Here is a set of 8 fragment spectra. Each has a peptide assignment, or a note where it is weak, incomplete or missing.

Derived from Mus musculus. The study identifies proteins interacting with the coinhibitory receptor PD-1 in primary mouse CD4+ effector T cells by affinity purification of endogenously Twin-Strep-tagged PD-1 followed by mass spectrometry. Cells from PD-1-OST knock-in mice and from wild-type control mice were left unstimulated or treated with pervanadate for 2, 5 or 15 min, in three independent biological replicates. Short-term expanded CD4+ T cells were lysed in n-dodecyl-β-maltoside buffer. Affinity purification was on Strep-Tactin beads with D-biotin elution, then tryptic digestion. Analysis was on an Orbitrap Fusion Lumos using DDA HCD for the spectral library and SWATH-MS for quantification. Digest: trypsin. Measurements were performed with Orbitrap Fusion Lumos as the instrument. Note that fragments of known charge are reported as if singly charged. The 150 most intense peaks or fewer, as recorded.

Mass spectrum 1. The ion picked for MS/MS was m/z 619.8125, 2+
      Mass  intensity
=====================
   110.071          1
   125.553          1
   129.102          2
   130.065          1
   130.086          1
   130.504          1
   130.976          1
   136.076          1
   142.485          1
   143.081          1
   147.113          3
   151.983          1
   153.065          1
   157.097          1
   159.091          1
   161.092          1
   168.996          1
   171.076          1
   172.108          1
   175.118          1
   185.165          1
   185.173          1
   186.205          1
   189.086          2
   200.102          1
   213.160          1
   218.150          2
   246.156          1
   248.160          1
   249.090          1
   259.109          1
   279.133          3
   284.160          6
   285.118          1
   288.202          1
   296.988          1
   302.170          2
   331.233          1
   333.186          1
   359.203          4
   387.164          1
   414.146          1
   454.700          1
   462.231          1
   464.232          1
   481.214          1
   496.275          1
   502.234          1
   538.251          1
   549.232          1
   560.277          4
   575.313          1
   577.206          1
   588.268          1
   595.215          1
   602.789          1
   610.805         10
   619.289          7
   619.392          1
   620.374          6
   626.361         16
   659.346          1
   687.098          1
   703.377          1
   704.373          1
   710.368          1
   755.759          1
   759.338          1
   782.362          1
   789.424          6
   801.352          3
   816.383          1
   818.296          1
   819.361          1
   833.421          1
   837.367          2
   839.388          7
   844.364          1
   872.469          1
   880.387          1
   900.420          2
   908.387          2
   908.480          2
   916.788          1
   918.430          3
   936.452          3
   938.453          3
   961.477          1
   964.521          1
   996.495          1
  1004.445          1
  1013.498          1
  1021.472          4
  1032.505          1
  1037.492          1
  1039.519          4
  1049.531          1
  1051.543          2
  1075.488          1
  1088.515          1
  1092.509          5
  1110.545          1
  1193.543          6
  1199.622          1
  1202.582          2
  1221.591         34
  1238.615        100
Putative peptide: QAMGEQAVALAK plus a sodium ion in place of a proton (+21.982 Da), site not determined (40%)
Precursor neutral mass: 1237.610 Da
Labelled peaks: [(147.113, "y_1"), (218.150, "y_2"), (331.233, "y_3"), (908.480, "y_9"), (1039.519, "y_10"), (200.102, "b_2"), (908.387, "b_9"), (1021.472, "b_10"), (1092.509, "b_11"), (129.102, "y_1-18"), (130.086, "y_1-17"), (1004.445, "b_10-17"), (1075.488, "b_11-17"), (172.108, "a_2"), (610.805, "parent-18^2+"), (1238.615, "parent")]

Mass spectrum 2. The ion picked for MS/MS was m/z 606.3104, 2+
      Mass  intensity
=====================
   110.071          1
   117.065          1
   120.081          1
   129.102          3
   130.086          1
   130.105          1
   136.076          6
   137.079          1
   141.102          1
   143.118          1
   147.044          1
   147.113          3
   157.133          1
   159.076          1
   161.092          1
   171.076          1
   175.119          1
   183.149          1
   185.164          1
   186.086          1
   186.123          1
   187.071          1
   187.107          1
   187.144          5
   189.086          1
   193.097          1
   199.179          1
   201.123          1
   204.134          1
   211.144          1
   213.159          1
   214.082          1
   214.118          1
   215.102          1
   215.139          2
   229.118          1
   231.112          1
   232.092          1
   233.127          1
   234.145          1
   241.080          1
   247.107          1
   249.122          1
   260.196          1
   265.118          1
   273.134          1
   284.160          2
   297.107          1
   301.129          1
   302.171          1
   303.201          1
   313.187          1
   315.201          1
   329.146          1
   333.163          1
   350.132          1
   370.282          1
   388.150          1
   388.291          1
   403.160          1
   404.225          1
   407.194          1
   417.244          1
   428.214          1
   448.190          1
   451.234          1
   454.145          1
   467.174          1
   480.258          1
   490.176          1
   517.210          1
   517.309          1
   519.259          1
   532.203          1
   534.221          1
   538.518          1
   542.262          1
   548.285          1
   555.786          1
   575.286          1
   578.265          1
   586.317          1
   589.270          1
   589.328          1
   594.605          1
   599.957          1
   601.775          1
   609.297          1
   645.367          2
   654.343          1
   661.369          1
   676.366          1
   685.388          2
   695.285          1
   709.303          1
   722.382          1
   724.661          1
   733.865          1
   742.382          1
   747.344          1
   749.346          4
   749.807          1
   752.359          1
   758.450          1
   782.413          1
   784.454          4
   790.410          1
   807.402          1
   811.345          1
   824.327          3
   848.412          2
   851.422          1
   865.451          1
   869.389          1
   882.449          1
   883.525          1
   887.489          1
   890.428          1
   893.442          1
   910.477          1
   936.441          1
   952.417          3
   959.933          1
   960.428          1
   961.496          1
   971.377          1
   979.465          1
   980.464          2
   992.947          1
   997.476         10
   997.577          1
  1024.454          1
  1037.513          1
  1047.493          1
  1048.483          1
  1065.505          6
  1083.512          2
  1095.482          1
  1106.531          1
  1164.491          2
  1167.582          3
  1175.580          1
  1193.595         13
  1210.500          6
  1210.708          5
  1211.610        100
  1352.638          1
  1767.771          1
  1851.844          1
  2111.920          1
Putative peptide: TIDDLEDKLK plus a sodium ion in place of a proton (+21.982 Da), site not determined (40%)
Precursor neutral mass: 1210.606 Da
Labelled peaks: [(147.113, "y_1"), (260.196, "y_2"), (388.291, "y_3"), (882.449, "y_7"), (997.476, "y_8"), (555.786, "y_9^2+"), (215.139, "b_2"), (467.174, "b_4"), (709.303, "b_6"), (824.327, "b_7"), (952.417, "b_8"), (1065.505, "b_9"), (129.102, "y_1-18"), (130.086, "y_1-17"), (370.282, "y_3-18"), (979.465, "y_8-18"), (1047.493, "b_9-18"), (1048.483, "b_9-17"), (187.144, "a_2"), (302.171, "a_3"), (1037.513, "a_9"), (1211.610, "parent"), (130.105, "y_1-18 isotope")]

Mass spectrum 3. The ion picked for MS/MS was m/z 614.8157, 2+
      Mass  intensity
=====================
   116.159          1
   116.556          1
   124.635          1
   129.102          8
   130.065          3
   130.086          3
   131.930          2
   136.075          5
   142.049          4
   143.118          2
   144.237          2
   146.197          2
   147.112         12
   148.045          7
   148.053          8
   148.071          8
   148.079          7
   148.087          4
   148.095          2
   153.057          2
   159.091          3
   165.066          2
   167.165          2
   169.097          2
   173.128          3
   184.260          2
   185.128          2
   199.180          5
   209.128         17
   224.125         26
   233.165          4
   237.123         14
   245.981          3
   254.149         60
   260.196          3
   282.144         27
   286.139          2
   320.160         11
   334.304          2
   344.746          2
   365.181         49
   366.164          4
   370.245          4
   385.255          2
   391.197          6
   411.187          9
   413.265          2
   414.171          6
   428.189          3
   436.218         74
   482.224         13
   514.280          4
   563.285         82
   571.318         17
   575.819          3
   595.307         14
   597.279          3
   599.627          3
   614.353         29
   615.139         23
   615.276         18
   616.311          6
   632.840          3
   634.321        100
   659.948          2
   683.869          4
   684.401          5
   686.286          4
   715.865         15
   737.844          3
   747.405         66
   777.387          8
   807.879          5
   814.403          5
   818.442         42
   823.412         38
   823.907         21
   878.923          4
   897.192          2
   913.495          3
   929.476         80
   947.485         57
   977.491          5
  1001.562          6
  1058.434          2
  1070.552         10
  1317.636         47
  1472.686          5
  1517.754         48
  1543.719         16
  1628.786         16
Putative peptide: [Formyl]-LDPGAIMEQVK (40%)
Precursor neutral mass: 1227.617 Da
Labelled peaks: [(147.112, "y_1"), (634.321, "y_5"), (747.405, "y_6"), (818.442, "y_7"), (411.187, "b_4"), (482.224, "b_5"), (595.307, "b_6"), (129.102, "y_1-18"), (130.086, "y_1-17")]

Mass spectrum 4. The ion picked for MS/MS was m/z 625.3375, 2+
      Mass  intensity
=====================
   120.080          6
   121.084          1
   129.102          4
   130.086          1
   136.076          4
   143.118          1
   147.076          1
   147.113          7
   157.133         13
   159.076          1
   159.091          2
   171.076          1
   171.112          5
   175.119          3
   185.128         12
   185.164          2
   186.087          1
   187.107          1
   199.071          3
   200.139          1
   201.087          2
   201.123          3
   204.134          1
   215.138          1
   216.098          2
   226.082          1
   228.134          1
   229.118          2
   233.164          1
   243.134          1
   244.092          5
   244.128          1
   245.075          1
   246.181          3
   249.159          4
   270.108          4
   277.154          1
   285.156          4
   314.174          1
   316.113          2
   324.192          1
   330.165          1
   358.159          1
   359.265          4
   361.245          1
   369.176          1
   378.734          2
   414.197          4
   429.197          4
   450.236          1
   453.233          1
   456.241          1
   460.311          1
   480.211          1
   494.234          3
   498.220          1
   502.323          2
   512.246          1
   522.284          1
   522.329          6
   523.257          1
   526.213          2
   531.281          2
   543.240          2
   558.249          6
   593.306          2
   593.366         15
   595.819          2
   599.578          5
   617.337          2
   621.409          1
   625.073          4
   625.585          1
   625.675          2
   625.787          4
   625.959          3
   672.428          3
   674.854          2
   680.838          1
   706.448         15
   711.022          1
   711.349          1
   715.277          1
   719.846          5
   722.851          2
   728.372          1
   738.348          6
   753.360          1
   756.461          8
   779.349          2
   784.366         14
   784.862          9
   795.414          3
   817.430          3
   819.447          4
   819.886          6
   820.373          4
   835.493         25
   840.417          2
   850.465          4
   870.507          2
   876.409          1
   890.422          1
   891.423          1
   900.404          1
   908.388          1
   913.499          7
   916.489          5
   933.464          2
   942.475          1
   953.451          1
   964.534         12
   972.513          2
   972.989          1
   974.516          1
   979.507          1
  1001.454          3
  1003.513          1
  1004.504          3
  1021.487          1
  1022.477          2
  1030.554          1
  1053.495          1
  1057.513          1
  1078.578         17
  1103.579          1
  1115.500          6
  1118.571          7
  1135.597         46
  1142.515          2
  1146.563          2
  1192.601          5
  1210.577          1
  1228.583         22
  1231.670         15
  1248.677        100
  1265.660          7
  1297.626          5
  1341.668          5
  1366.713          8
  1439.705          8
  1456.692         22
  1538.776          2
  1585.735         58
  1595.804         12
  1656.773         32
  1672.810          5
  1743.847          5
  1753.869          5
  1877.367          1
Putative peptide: IGNEEIAYLVK with an M+1 precursor (90%)
Species: Mus musculus | Precursor neutral mass: 1248.660 Da (M+1 peak)
Labelled peaks: [(147.113, "y_1"), (246.181, "y_2"), (359.265, "y_3"), (522.329, "y_4"), (593.366, "y_5"), (706.448, "y_6"), (835.493, "y_7"), (964.534, "y_8"), (1078.578, "y_9"), (1135.597, "y_10"), (171.112, "b_2"), (285.156, "b_3"), (414.197, "b_4"), (543.240, "b_5"), (890.422, "b_8"), (1003.513, "b_9"), (129.102, "y_1-18"), (130.086, "y_1-17"), (531.281, "y_9-17^2+"), (1118.571, "y_10-17"), (526.213, "b_5-17"), (143.118, "a_2"), (1248.677, "parent"), (136.076, "Y immonium"), (891.423, "b_8 isotope")]

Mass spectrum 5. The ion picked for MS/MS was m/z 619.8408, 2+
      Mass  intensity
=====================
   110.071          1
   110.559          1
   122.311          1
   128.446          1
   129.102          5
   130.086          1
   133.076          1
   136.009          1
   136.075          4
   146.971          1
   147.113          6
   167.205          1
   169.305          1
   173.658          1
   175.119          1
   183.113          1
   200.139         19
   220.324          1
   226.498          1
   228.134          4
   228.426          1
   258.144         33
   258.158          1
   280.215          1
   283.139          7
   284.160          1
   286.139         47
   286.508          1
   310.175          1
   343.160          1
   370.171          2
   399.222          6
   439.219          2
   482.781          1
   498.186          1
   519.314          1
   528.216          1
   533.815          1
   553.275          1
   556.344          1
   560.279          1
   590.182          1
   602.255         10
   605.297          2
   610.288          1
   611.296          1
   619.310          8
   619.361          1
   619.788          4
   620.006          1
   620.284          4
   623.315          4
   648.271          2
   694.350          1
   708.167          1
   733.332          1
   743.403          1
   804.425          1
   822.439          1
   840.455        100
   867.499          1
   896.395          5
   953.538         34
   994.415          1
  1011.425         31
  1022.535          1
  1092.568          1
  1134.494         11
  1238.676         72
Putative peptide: [Carbamidomethyl]-DLLPSHSTIAK (25%) / D[Carbamidomethyl]LLPSHSTIAK (10%)
Same sequence; the site is what is uncertain.
Precursor neutral mass: 1237.667 Da
Labelled peaks (first sequence): [(147.113, "y_1"), (519.314, "y_5"), (743.403, "y_7"), (840.455, "y_8"), (953.538, "y_9"), (533.815, "y_10^2+"), (286.139, "b_2"), (399.222, "b_3"), (1092.568, "b_10"), (129.102, "y_1-18"), (130.086, "y_1-17"), (200.139, "y_2-18"), (822.439, "y_8-18"), (258.144, "a_2"), (1238.676, "parent"), (623.315, "internal PSHSTI"), (110.071, "H immonium")]

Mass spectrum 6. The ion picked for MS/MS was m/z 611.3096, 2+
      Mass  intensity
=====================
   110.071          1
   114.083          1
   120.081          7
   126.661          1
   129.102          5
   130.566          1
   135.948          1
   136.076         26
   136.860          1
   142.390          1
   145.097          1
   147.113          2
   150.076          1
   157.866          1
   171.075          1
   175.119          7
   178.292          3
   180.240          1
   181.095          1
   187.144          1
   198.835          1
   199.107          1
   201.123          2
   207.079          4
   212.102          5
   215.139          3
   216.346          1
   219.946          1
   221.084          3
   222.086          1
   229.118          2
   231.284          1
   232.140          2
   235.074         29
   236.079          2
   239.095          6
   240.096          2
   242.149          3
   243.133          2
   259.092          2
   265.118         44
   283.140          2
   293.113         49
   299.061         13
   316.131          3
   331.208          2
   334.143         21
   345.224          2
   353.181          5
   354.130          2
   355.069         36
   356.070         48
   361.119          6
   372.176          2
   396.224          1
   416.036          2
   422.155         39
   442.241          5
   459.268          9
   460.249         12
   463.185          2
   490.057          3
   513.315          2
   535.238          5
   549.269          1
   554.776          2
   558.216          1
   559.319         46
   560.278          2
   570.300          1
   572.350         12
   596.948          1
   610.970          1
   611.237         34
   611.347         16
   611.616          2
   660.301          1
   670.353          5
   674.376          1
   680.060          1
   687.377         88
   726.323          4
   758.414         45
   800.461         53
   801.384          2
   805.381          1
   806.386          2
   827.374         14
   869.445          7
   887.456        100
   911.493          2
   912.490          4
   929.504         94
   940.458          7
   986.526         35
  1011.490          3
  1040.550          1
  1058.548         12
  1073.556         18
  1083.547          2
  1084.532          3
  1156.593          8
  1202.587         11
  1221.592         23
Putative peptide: YEELQVT[Formyl]VGR (90%)
Precursor error: +0.8 ppm | Species: Homo sapiens | Precursor neutral mass: 1220.605 Da
Labelled peaks: [(175.119, "y_1"), (232.140, "y_2"), (331.208, "y_3"), (460.249, "y_4"), (559.319, "y_5"), (687.377, "y_6"), (800.461, "y_7"), (929.504, "y_8"), (1058.548, "y_9"), (293.113, "b_2"), (422.155, "b_3"), (535.238, "b_4"), (442.241, "y_4-18"), (670.353, "y_6-17"), (911.493, "y_8-18"), (265.118, "a_2"), (201.123, "internal VT[Formyl]-28"), (215.139, "internal EL-28"), (229.118, "internal VT[Formyl]"), (242.149, "internal LQ"), (243.133, "internal EL"), (259.092, "internal EE"), (372.176, "internal EEL"), (136.076, "Y immonium")]

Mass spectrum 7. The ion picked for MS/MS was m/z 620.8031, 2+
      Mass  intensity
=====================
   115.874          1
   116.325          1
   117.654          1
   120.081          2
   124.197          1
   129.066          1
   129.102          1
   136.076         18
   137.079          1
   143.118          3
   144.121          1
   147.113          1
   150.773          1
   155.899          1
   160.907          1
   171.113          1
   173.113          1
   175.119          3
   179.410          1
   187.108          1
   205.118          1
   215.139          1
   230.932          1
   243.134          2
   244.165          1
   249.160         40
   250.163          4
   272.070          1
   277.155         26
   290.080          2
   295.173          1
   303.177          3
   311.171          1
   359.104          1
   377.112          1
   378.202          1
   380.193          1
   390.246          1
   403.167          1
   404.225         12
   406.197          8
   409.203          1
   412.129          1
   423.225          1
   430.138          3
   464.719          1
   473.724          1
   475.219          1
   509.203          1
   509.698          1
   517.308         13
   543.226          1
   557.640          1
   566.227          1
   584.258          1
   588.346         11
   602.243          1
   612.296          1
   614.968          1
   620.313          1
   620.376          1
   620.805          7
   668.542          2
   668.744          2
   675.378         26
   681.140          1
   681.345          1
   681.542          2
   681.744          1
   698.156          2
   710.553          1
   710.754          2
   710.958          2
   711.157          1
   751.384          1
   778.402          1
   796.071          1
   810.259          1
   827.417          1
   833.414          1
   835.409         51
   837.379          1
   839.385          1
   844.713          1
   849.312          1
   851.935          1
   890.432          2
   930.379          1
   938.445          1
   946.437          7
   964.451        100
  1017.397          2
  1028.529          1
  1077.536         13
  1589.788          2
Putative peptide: LYEAM[Oxidation]K[Formyl]GAGTR (35%) / LYEAM[Oxidation]KGAGT[Formyl]R (5%)
Same sequence; the site is what is uncertain.
Precursor neutral mass: 1239.592 Da
Labelled peaks (first sequence): [(175.119, "y_1"), (404.225, "y_4"), (835.409, "y_8"), (964.451, "y_9"), (277.155, "b_2"), (406.197, "b_3"), (837.379, "b_7"), (409.203, "y_8-18^2+"), (946.437, "y_9-18"), (473.724, "y_9-18^2+"), (249.160, "a_2"), (378.202, "a_3"), (620.805, "parent^2+"), (129.066, "internal GA"), (136.076, "Y immonium"), (137.079, "Y immonium isotope"), (250.163, "a_2 isotope")]

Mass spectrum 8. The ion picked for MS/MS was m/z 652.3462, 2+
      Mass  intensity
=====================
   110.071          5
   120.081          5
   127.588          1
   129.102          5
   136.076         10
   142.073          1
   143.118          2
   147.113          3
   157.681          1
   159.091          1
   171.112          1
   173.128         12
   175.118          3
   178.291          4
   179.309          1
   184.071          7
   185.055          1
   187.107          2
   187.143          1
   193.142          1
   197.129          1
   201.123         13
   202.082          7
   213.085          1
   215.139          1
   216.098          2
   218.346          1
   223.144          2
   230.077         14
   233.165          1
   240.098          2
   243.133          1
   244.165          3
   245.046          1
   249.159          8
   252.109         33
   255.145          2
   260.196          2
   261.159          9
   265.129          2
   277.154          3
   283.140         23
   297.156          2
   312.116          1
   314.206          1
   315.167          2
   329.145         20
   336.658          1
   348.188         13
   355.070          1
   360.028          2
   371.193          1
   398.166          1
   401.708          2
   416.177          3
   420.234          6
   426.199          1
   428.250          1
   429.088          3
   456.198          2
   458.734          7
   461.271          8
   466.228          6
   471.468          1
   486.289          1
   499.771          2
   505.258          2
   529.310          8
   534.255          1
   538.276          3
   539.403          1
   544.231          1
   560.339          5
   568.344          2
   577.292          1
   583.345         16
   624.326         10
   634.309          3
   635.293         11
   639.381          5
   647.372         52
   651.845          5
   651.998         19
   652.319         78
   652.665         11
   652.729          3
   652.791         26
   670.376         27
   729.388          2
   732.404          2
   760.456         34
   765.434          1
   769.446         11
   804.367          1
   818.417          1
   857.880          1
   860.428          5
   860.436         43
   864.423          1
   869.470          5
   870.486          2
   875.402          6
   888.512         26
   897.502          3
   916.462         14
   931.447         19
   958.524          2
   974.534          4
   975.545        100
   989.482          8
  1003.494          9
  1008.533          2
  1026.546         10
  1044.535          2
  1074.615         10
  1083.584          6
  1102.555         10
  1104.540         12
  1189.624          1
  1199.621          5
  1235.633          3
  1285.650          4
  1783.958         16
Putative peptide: NS[Formyl]VSQISVLSGGK (75%) / [Formyl]-NSVSQISVLSGGK (10%)
Same sequence; the site is what is uncertain.
Species: Mus musculus | Precursor neutral mass: 1302.678 Da
Labelled peaks (first sequence): [(147.113, "y_1"), (261.159, "y_3"), (348.188, "y_4"), (461.271, "y_5"), (560.339, "y_6"), (647.372, "y_7"), (760.456, "y_8"), (888.512, "y_9"), (975.545, "y_10"), (1074.615, "y_11"), (230.077, "b_2"), (329.145, "b_3"), (416.177, "b_4"), (544.231, "b_5"), (129.102, "y_1-18"), (187.107, "y_2-17"), (958.524, "y_10-17"), (312.116, "b_3-17"), (398.166, "b_4-18"), (202.082, "a_2"), (297.156, "internal VSQ-18"), (315.167, "internal VSQ"), (428.250, "internal VSQI")]